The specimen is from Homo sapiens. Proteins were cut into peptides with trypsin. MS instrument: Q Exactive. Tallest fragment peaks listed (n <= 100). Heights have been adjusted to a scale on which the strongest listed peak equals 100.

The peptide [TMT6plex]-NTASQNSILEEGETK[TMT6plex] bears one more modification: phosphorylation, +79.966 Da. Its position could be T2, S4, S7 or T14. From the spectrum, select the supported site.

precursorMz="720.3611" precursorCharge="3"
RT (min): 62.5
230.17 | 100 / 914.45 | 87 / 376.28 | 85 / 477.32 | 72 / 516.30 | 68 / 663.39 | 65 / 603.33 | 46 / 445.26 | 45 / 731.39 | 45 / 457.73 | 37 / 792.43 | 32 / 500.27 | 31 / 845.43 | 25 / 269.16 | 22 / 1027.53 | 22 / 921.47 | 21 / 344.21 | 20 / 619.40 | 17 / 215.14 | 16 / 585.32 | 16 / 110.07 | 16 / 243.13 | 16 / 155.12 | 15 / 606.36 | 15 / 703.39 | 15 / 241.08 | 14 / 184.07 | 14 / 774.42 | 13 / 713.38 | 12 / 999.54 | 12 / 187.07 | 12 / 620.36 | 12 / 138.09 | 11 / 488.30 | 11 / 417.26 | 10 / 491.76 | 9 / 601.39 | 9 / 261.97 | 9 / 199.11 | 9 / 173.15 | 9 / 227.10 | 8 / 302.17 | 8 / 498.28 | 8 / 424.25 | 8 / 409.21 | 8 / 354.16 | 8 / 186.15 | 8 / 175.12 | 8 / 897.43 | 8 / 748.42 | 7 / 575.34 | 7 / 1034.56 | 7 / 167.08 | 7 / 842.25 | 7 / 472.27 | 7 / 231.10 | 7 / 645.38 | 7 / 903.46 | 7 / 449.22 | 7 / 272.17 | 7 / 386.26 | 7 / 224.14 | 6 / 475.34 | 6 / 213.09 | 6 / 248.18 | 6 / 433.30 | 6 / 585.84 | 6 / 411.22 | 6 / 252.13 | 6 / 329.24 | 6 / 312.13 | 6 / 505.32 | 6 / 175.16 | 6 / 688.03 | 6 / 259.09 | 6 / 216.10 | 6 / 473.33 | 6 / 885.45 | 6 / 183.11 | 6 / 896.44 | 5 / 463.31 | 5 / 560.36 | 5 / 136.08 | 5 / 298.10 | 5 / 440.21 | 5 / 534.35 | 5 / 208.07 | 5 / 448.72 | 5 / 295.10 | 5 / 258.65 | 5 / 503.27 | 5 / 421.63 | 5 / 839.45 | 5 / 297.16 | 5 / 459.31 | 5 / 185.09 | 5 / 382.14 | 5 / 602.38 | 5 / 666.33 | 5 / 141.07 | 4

There is a fit between b4 at 603.33, b5 at 731.39 and b6 at 845.43 and S7, and none between b4 at 603.33, b5 at 731.39 and b6 at 845.43 and S4. Agreement with b2 at 445.26, b3 at 516.30 and b4 at 603.33 is found for S7 but not for T2. Ion evidence (y2 at 477.32, y4 at 663.39 and y5 at 792.43) fits S7, not T14. The modification is assigned to S7: [TMT6plex]-NTASQNS[Phospho]ILEEGETK[TMT6plex].

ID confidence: 0.99
Identified fragments: 187.07 -> EG internal, 213.09 -> ET-H2O internal, 215.14 -> LE-CO internal, 216.10 -> SQ internal, 230.17 -> tag ion, 231.10 -> ET internal, 241.08 -> EE-H2O internal, 243.13 -> LE internal, 259.09 -> EE internal, 344.21 -> b1, 376.28 -> y1, 417.26 -> a2, 445.26 -> b2, 459.31 -> y2-H2O, 477.32 -> y2, 488.30 -> a3, 498.28 -> b3-H2O, 516.30 -> b3, 575.34 -> a4, 585.32 -> b4-H2O, 603.33 -> b4, 606.36 -> y3, 645.38 -> y4-H2O, 663.39 -> y4, 703.39 -> a5, 713.38 -> b5-H2O, 731.39 -> b5, 774.42 -> y5-H2O, 792.43 -> y5, 845.43 -> b6, 903.46 -> y6-H2O, 914.45 -> b7-H3PO4, 921.47 -> y6, 1027.53 -> b8-H3PO4, 1034.56 -> y7